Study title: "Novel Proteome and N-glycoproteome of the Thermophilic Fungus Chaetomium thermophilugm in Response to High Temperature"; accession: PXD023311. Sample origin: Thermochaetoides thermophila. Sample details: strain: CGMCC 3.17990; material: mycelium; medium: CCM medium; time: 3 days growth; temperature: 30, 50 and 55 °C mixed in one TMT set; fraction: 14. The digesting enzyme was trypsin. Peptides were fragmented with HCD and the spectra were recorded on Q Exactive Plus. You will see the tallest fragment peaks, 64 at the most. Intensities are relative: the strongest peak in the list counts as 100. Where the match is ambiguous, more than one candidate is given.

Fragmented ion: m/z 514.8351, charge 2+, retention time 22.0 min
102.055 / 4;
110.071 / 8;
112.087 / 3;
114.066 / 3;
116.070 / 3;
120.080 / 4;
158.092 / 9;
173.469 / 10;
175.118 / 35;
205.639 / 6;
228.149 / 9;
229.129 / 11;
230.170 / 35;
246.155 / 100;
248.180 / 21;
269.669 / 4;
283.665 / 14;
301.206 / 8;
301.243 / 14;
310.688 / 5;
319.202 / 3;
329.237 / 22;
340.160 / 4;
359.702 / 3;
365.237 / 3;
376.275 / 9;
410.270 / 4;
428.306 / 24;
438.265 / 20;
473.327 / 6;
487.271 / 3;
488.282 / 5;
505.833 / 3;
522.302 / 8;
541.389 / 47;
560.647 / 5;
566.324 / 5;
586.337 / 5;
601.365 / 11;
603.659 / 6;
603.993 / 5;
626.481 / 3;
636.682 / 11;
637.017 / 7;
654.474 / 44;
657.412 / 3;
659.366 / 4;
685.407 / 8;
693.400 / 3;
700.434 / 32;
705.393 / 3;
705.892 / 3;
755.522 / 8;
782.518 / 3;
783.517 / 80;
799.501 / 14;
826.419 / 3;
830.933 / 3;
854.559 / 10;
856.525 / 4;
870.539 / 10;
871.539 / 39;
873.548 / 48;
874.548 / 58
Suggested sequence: (+229.16)-VVLLEAR [very strong]
Calculated mass: 1027.6593 Da | Matched intensity: 55% | Cleavages seen: 6 of 6 | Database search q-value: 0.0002 | Observed mass: 1027.656 Da
Fragment annotation: 175.118 y1; 246.155 y2; 488.282 y4; 601.365 y5; 700.434 y6; 329.237 b1; 428.306 b2; 541.389 b3; 654.474 b4; 783.517 b5; 854.559 b6; 158.092 y1-NH3; 229.129 y2-NH3; 301.243 a1; 626.481 a4; 755.522 a5; 505.833 precursor-H2O 2+; 102.055 immonium E; 112.087 immonium R-NH3; 230.170 whole tag